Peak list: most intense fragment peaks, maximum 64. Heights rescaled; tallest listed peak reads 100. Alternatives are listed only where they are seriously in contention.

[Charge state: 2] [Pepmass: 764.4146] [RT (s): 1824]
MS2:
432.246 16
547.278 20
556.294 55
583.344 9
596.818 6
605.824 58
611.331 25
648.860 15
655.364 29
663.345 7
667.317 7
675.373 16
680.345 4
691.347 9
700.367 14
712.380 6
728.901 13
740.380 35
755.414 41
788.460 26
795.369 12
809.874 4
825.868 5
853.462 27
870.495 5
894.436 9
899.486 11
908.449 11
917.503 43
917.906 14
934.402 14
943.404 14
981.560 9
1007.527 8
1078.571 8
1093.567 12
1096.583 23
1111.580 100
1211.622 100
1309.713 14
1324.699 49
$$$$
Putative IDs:
#1 AFVVH(cam)ELKDDLGK, 90%
PTMs: carbamidomethylation on H5; Formula: C69H110N18O21; Calculated mass: 1526.8093 Da; Bond coverage: 11 of 12; Measured neutral mass: 1526.815 Da; Order taken from the database: G12-K13
Peak identities:
1111.580: y9
1211.622: b10
605.824: y10(2+)
556.294: y9(2+)
1324.699: b11
917.503: y8
755.414: precursor-18(2+)
740.380: b6
655.364: y11(2+)
853.462: b7
788.460: y7
611.331: b5
1096.583: b9
547.278: y5
432.246: y4
675.373: y6
1309.713: y11
728.901: y12(2+)
1093.567: y9-18
899.486: y8-18
981.560: b8
1078.571: b9-18
712.380: a6
596.818: y10-18(2+)

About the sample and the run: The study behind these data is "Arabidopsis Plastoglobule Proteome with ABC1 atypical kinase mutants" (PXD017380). Species sampled: Arabidopsis thaliana. Sample conditions: strain: Col-0; time: 2.5 weeks growth; medium: soil, 16 hour photoperiod. The digestion used trypsin. Measured on Q Exactive.